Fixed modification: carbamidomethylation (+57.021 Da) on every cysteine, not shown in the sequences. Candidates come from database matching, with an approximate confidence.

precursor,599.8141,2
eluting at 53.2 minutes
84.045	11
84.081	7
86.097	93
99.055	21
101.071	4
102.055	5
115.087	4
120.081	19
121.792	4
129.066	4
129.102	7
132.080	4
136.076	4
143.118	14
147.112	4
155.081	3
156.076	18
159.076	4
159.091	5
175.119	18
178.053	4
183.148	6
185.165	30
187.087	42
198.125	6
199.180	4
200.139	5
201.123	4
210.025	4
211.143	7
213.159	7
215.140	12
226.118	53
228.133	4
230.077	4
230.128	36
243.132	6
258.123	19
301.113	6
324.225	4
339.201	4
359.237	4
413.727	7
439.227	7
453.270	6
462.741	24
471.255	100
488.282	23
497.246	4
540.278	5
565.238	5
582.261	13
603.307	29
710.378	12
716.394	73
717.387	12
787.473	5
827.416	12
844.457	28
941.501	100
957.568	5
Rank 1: AWPQIDELAR
Est. probability: 0.99
Mass error: -0.5 ppm | Backbone bonds with an ion: 7 of 9 | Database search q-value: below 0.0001 | Source protein: FO synthase (fbiC, A0A9R0P3F5) | Organism: Amycolatopsis mediterranei | Residues the ladder does not order: A1-W2, L8-A9
Identified fragments:
m/z 175.119: y1 +R
m/z 359.237: y3 +LA
m/z 488.282: y4 +E
m/z 603.307: y5 +D
m/z 716.394: y6 +I
m/z 844.457: y7 +Q
m/z 941.501: y8 +P
m/z 471.255: y8^2
m/z 258.123: b2 +AW
m/z 827.416: y7-NH3
m/z 413.727: y7-H2O^2
m/z 462.741: y8-NH3^2
m/z 230.128: a2
m/z 198.125: internal-PQ-CO
m/z 215.140: internal-EL-CO
m/z 226.118: internal-PQ
m/z 243.132: internal-EL
m/z 339.201: internal-PQI
m/z 84.045: Imm-E-H2O
m/z 86.097: Imm-L/I
m/z 101.071: Imm-Q
m/z 102.055: Imm-E
m/z 159.091: Imm-W

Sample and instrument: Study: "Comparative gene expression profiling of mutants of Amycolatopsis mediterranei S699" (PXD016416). The sample is from Amycolatopsis mediterranei S699. Recorded for this sample: material: cells. The proteins were cleaved with trypsin. Instrument used: Q Exactive.